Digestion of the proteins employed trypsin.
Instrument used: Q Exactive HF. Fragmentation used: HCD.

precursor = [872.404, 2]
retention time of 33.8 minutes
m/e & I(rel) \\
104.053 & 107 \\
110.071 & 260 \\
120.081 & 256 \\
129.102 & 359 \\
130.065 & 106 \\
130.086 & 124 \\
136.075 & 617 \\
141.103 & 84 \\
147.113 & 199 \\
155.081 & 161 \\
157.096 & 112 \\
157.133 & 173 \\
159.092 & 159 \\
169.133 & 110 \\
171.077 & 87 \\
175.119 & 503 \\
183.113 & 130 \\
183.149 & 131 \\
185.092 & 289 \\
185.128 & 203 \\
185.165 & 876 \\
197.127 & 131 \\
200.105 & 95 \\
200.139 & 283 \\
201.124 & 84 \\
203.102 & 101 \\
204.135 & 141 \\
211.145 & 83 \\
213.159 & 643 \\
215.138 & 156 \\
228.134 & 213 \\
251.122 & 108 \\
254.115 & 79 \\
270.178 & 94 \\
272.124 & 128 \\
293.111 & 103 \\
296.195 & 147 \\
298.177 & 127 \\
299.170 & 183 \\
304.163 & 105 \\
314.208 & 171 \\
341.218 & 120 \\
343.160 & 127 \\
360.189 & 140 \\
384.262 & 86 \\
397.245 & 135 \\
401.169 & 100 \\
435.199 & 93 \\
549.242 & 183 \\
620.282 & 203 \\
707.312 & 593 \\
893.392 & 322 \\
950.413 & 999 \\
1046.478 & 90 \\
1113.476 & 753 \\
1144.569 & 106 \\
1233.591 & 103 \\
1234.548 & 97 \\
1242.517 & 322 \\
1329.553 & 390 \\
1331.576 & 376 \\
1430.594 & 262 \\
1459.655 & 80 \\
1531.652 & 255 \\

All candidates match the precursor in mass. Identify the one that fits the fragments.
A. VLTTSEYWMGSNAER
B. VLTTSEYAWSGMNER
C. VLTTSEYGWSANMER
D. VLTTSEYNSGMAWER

C, sequence VLTTSEYGWSANMER. Matched b and y fragment ions: 10 for A, 11 for B, 15 for C and 10 for D.

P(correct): 0.99
Peak assignments: 175.119 y1, 304.163 y2, 435.199 y3, 549.242 y4, 620.282 y5, 707.312 y6, 893.392 y7, 950.413 y8, 1113.476 y9, 1242.517 y10, 1329.553 y11, 1430.594 y12, 1531.652 y13, 213.159 b2, 314.208 b3, 296.195 b3-H2O, 397.245 b4-H2O, 185.165 a2, 185.092 int(TT-H2O), 197.127 int(LT-H2O), 203.102 int(TT), 215.138 int(LT), 293.111 int(EY), 104.053 Imm-M, 136.075 Imm-Y, 159.092 Imm-W